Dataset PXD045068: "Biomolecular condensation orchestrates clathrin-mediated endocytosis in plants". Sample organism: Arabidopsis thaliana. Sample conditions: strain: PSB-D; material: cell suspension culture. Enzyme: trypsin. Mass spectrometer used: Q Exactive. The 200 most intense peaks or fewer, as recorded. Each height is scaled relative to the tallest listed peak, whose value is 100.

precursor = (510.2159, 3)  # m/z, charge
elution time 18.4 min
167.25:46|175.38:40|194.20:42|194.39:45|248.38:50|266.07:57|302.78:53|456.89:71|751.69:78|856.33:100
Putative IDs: {"HDEQMAGSGEGDAPK": 0.60}
Explained peaks:
- 856.33: b8